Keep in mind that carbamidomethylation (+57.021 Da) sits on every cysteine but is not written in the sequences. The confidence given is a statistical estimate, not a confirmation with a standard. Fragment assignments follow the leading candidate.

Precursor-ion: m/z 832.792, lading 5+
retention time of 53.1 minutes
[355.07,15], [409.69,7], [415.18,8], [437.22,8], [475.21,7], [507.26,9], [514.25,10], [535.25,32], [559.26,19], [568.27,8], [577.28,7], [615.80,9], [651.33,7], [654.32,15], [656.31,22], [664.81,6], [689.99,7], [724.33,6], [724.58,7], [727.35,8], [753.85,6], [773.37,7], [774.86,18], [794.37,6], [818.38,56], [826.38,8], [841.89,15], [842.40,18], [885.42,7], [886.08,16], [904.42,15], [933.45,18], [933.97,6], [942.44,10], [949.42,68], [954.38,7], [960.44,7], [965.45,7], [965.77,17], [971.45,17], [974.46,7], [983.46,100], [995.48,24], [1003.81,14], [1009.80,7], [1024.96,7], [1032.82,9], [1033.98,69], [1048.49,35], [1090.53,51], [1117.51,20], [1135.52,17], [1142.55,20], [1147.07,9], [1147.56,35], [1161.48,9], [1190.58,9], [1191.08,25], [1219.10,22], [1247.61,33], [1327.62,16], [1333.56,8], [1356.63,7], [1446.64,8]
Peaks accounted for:
y5	577.28
y10	1161.48
y12	1333.56
y13	1446.64
y14^2	773.37
y15^2	841.89
y17^2	983.46
y18^2	1033.98
y19^2	1090.53
y19^3	727.35
y20^2	1147.07
y21^2	1190.58
y22^2	1219.10
y23^2	1247.61
y24^2	1327.62
y24^3	885.42
y25^3	904.42
y26^3	942.44
y27^3	971.45
b4	535.25
b6	818.38
b6^2	409.69
b7	949.42
b7^2	475.21
b8	1048.49
b9	1135.52
b9^2	568.27
b13^2	753.85
y5-H2O	559.26
y17-H2O^2	974.46
y18-H2O^2	1024.96
b9-H2O	1117.51
b10-H2O^2	615.80
a4	507.26
int. PWM	415.18
int. PWMV	514.25
y15^2 iso1	842.40
y21^2 iso1	1191.08
Peptide candidates:
  KNEYPWMVSLSNGCGGSIITPWHVLTAAHCTDEETAK (prob. 99%)
Modifications: only the fixed ones; Formula: C181H275N49O58S3; Monoisotopic mass: 4158.9238 Da; Matched intensity: 71%; Bonds covered: 22 of 36; Protein match: Peptidase S1 domain-containing protein (NEZAVI_LOCUS15962, A0A9P0HUC2); Protein positions: 47-83; Order not fixed by the main ion series: K1-Y4, P5-W6, P21-W22, T26-A27, A28-D32, E33-K37

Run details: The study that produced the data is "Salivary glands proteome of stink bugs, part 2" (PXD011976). The sample comes from Nezara viridula. Recorded for this sample: material: salivary glands; sex and stage: mature female; extract: soluble protein extract, trypsin digest. The protein sample was treated with trypsin for digestion. Instrument: Q Exactive Plus.